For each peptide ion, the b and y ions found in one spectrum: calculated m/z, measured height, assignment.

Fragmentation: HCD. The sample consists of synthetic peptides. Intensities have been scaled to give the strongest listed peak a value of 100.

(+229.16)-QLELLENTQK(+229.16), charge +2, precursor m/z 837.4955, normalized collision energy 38
358.229;100 "b(1)+"
376.276;52 "y(1)+"
471.313;42 "b(2)+"
504.334;27 "y(2)+"
600.355;92 "b(3)+"
605.382;21 "y(3)+"
713.440;50 "b(4)+"
719.425;28 "y(4)+"
826.524;26 "b(5)+"
848.468;22 "y(5)+"
955.566;20 "b(6)+"
961.552;17 "y(6)+"
1069.609;8 "b(7)+"
1074.636;11 "y(7)+"
1170.657;3 "b(8)+"
1203.678;8 "y(8)+"
1298.715;3 "b(9)+"
1316.762;10 "y(9)+"

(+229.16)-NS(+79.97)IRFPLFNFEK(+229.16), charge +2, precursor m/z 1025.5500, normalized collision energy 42
344.213;47 "b(1)+"
376.276;100 "y(1)+"
505.318;27 "y(2)+"
562.321;5 "y(7)++"
652.387;32 "y(3)+"
713.906;7 "y(9)++"
766.430;23 "y(4)+"
770.448;18 "y(10)++"
913.498;19 "y(5)+"
1123.635;29 "y(7)+"
1270.703;12 "y(8)+"

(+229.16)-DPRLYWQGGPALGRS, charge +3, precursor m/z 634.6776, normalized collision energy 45
106.050;1 "y(1)+"
262.151;2 "y(2)+"
299.679;4 "b(3)++"
319.172;4 "y(3)+"
345.197;100 "b(1)+"
356.221;1 "b(4)++"
432.257;3 "y(4)+"
437.753;2 "b(5)++"
442.250;1 "b(2)+"
503.294;3 "y(5)+"
594.822;2 "b(7)++"
600.346;5 "y(6)+"
623.333;2 "b(8)++"
651.843;12 "b(9)++"
657.368;3 "y(7)+"
700.370;4 "b(10)++"
714.389;13 "y(8)+"
735.888;18 "b(11)++"
779.418;14 "y(14)++"
842.448;6 "y(9)+"
1028.527;4 "y(10)+"
1191.591;2 "y(11)+"
1304.675;2 "y(12)+"

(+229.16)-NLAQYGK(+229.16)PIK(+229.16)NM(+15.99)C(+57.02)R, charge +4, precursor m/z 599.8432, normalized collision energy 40
175.119;71 "y(1)+"
335.150;23 "y(2)+"
344.213;98 "b(1)+"
457.297;100 "b(2)+"
528.334;90 "b(3)+"
582.315;6 "y(7)++"
601.048;19 "b(10)+++"
617.371;69 "b(7)++"
639.063;19 "b(11)+++"
647.359;2 "y(12)+++"
656.393;67 "b(4)+"
665.898;2 "b(8)++"
688.074;10 "b(12)+++"
722.440;10 "b(9)++"
741.418;6 "b(13)+++"
760.944;8 "y(8)++"
789.455;2 "y(9)++"
819.456;19 "b(5)+"
876.478;19 "b(6)+"
935.016;2 "y(11)++"
970.534;2 "y(12)++"
1027.076;2 "y(13)++"
1163.623;2 "y(7)+"
1520.880;2 "y(8)+"

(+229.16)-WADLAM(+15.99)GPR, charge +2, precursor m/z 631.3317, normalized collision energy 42
175.119;17 "y(1)+"
272.172;16 "y(2)+"
329.193;33 "y(3)+"
416.250;26 "b(1)+"
487.287;14 "b(2)+"
602.314;100 "b(3)+"
660.350;3 "y(6)+"
715.398;35 "b(4)+"
786.435;28 "b(5)+"
846.414;1 "y(8)+"
933.470;1 "b(6)+"

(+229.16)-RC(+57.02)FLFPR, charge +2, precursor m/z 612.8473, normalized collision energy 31
175.119;90 "y(1)+"
272.172;69 "y(2)+"
386.271;57 "b(1)+"
403.731;15 "b(4)++"
419.240;19 "y(3)+"
477.265;67 "b(5)++"
525.791;59 "b(6)++"
532.324;12 "y(4)+"
546.302;8 "b(2)+"
679.393;23 "y(5)+"
693.370;13 "b(3)+"
806.454;33 "b(4)+"
839.423;92 "y(6)+"
953.523;100 "b(5)+"
1050.576;75 "b(6)+"

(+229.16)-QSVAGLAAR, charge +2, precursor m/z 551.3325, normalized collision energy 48
175.119;100 "y(1)+"
246.156;11 "y(2)+"
317.193;8 "y(3)+"
358.229;32 "b(1)+"
430.277;3 "y(4)+"
445.261;32 "b(2)+"
487.299;6 "y(5)+"
544.329;21 "b(3)+"
558.336;7 "y(6)+"
615.366;17 "b(4)+"
657.404;4 "y(7)+"
672.388;49 "b(5)+"
744.436;9 "y(8)+"
785.472;10 "b(6)+"
856.509;3 "b(7)+"

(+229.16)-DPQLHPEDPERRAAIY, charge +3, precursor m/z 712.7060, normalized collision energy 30
182.081;5 "y(1)+"
345.197;30 "b(1)+"
375.224;14 "y(6)++"
410.729;5 "b(5)++"
488.272;100 "y(8)++"
523.777;1 "b(7)++"
545.786;8 "y(9)++"
570.308;7 "b(3)+"
581.291;5 "b(8)++"
658.833;8 "y(11)++"
683.393;16 "b(4)+"
694.338;3 "b(10)++"
727.363;3 "y(12)++"
749.442;3 "y(6)+"
820.451;11 "b(5)+"
896.460;20 "y(15)++"
975.537;7 "y(8)+"
1046.547;3 "b(7)+"
1161.574;11 "b(8)+"

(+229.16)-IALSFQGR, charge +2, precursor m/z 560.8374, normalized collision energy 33
175.119;44 "y(1)+"
232.140;10 "y(2)+"
343.254;77 "b(1)+"
360.199;7 "y(3)+"
414.291;48 "b(2)+"
507.267;9 "y(4)+"
527.375;51 "b(3)+"
594.299;26 "y(5)+"
614.407;71 "b(4)+"
707.383;27 "y(6)+"
761.476;33 "b(5)+"
778.421;100 "y(7)+"
889.534;25 "b(6)+"
946.556;16 "b(7)+"

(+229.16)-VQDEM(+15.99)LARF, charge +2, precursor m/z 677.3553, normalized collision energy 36
166.086;2 "y(1)+"
322.187;2 "y(2)+"
329.239;14 "b(1)+"
393.224;4 "y(3)+"
457.297;9 "b(2)+"
506.309;5 "y(4)+"
572.324;100 "b(3)+"
594.816;2 "b(8)++"
701.367;21 "b(4)+"
782.387;2 "y(6)+"
848.402;6 "b(5)+"
961.486;10 "b(6)+"

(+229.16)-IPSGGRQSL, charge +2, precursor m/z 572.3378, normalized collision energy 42
132.102;6 "y(1)+"
219.134;5 "y(2)+"
343.254;64 "b(1)+"
347.193;2 "y(3)+"
399.245;12 "b(6)++"
401.214;1 "y(8)++"
440.307;2 "b(2)+"
463.274;1 "b(7)++"
503.294;1 "y(4)+"
506.790;4 "b(8)++"
527.339;5 "b(3)+"
584.361;5 "b(4)+"
617.337;3 "y(6)+"
641.382;8 "b(5)+"
704.369;9 "y(7)+"
797.483;1 "b(6)+"
801.421;100 "y(8)+"

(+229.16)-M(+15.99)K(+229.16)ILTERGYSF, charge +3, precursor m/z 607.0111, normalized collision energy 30
166.086;63 "y(1)+"
253.118;100 "y(2)+"
367.735;35 "b(2)++"
377.206;19 "b(1)+"
424.277;40 "b(3)++"
480.819;40 "b(4)++"
531.343;35 "b(5)++"
595.865;46 "b(6)++"
629.304;30 "y(5)+"
721.914;76 "y(10)++"
859.394;25 "y(7)+"
972.479;25 "y(8)+"
1085.563;14 "y(9)+"